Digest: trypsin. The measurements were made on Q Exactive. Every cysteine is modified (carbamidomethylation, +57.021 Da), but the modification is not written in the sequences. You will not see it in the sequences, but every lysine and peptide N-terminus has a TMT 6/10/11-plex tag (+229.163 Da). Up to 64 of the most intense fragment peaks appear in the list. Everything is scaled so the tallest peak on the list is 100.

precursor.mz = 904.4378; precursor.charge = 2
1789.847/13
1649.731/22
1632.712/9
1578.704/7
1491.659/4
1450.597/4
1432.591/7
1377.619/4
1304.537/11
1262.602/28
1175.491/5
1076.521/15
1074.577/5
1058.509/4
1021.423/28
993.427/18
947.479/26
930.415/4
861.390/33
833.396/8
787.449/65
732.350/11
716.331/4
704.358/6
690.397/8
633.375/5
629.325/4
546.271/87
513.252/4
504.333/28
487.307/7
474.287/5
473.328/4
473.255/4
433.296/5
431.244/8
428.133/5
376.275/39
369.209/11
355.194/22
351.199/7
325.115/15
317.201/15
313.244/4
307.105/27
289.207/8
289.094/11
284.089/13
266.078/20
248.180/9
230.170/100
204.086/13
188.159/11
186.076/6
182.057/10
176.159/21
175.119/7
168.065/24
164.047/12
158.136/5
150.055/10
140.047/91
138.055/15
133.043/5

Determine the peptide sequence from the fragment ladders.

The precursor m/z of 904.4378 at charge 2+ translates to a neutral mass of 1806.861 Da.

Beginning at water plus a proton (19.018), read the y ions from the C-terminus:
y1 376.275: +357.257 = K(+229.16)
y2 504.333: +128.058 = Q
y3 633.375: +129.042 = E
y4 690.397: +57.022 = G
y5 787.449: +97.052 = P
y6 947.479: +160.030 = C(+57.02)
y7 1076.521: +129.042 = E
y8 1262.602: +186.081 = W
y9 1377.619: +115.017 = D
y10 1491.659: +114.040 = N
Spacing between the final y ion and MH+: 316.21 = S with the terminal +229.16

Beginning at a proton (1.007), read the b ions from the N-terminus:
b1 317.201: +316.194 = S with the terminal +229.16
b2 431.244: +114.043 = N
b3 546.271: +115.027 = D
b4 732.350: +186.079 = W
b5 861.390: +129.040 = E
b6 1021.423: +160.033 = C(+57.02)
b8 1175.491: +154.068 = a mass that would fit G + P
b9 1304.537: +129.046 = E
b10 1432.591: +128.054 = Q
Interval from the last b ion to the full peptide (MH+ less H2O): 357.27 = K(+229.16)

Matched peptide: SNDWECPGEQK. Calculated mass: 1806.861 Da.

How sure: 0.99
Interpreted peaks: 230.17 [intact tag] | 546.27 [b3] | 787.45 [y5] | 376.28 [y1] | 861.39 [b5] | 504.33 [y2] | 1262.60 [y8] | 1021.42 [b6] | 947.48 [y6] | 993.43 [a6] | 1076.52 [y7] | 317.20 [b1] | 732.35 [b4] | 1304.54 [b9] | 431.24 [b2] | 690.40 [y4] | 289.21 [a1] | 833.40 [a5] | 1432.59 [b10] | 487.31 [y2-NH3] | 704.36 [a4] | 633.38 [y3] | 133.04 [immonium C(cam)] | 1175.49 [b8] | 1377.62 [y9] | 1491.66 [y10] | 1058.51 [y7-H2O]